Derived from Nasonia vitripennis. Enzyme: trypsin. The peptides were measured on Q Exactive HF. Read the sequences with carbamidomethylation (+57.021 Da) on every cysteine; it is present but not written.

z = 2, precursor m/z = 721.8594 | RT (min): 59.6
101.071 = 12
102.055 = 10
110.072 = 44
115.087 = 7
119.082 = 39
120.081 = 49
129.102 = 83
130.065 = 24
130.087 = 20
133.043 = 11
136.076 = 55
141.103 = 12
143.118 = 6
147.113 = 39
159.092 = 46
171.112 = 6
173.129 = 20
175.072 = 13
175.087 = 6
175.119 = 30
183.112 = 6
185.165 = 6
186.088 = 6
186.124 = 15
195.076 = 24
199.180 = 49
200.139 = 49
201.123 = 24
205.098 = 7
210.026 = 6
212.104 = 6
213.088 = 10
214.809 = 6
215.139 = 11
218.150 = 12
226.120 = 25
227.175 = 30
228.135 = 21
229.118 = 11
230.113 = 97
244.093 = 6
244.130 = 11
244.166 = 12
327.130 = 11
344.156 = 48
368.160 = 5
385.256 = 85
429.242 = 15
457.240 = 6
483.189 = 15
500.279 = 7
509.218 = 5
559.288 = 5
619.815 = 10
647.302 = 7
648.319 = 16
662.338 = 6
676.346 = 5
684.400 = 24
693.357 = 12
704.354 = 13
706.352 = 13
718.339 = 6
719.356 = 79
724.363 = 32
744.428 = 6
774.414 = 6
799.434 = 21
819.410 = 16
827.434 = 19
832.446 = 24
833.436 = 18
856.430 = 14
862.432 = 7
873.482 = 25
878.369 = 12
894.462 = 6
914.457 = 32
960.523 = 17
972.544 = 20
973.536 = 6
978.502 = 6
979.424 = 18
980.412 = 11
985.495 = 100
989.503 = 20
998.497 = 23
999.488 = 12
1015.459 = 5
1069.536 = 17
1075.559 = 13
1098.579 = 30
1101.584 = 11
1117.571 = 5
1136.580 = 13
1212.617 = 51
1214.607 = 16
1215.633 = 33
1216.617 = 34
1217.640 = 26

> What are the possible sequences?
FGYDKLPLCMAK (confident)

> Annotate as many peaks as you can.
- y1, 147.113
- y2, 218.150
- y4, 509.218
- y6, 719.356
- y7, 832.446
- y8, 960.523
- y9, 1075.559
- y10 2+, 619.815
- y11 2+, 648.319
- b2, 205.098
- b3, 368.160
- b4, 483.189
- b6, 724.363
- y1-H2O, 129.102
- y1-NH3, 130.087
- y2-H2O, 200.139
- y2-NH3, 201.123
- b6-H2O, 706.352
- imm F, 120.081
- imm C(cam), 133.043
- imm Y, 136.076

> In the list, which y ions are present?
y1, y2, y4, y6, y7, y8, y9, y10 and y11.